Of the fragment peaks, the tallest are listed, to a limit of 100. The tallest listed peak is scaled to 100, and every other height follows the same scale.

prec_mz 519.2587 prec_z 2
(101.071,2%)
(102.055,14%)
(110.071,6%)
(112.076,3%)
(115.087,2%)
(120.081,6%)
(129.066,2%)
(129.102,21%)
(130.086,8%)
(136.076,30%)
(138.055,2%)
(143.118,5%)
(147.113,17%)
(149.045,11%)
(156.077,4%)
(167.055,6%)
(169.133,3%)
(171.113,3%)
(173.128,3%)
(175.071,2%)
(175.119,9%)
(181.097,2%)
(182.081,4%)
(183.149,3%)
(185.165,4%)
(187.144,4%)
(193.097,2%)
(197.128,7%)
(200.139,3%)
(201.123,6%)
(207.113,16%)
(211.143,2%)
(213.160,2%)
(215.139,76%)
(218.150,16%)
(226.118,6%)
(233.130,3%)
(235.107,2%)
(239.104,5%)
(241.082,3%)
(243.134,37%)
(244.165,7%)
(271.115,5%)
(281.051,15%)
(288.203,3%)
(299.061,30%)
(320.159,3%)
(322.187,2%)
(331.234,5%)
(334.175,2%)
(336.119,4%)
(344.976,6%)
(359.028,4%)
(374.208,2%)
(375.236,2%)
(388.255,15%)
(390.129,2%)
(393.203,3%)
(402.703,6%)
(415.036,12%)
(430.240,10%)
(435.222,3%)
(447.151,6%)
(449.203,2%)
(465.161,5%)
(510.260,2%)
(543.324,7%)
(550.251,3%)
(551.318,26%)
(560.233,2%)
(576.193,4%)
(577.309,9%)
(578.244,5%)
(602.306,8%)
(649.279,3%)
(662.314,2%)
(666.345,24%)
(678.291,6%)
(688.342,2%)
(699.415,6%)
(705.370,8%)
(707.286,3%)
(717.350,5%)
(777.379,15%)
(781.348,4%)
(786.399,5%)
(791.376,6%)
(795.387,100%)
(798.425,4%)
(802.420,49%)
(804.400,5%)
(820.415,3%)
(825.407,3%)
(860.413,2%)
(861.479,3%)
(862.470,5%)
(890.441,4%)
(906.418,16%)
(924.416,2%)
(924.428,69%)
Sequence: LEEDYGLAK
Estimated probability: 0.99
Close rivals: none
Mods: none | Molecular formula: C46H72N10O17 | Precursor mass error: -4.7 ppm | Matched intensity: 56% | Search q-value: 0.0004 | Precursor neutral mass: 1036.503 Da | Residues whose order the peaks leave open: none
Annotation:
m/z 795.39: y7
m/z 215.14: a2
m/z 924.43: y8
m/z 243.13: b2
m/z 136.08: immonium Y
m/z 551.32: y5
m/z 666.35: y6
m/z 129.10: y1-H2O
m/z 147.11: y1
m/z 218.15: y2
m/z 906.42: y8-H2O
m/z 777.38: y7-H2O
m/z 388.26: y4
m/z 102.06: immonium E
m/z 130.09: y1-NH3
m/z 201.12: y2-NH3
m/z 331.23: y3
m/z 143.12: int(GL-CO)
m/z 465.16: int(EDYG)
m/z 336.12: int(DYG)
m/z 200.14: y2-H2O
m/z 171.11: int(GL)
m/z 707.29: b6
m/z 510.26: p-H2O^2
m/z 334.18: int(YGL)
m/z 449.20: int(DYGL)

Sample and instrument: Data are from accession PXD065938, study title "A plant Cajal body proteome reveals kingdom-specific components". organism=Nicotiana benthamiana. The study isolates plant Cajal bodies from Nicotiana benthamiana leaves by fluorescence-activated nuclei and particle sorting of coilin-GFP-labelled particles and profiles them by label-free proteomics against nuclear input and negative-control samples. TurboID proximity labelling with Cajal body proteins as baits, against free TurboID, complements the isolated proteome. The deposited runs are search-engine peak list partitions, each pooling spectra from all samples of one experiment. The peptides result from digestion with trypsin. Multiply charged fragments may be listed at their singly charged m/z, since the data were charge-deconvoluted.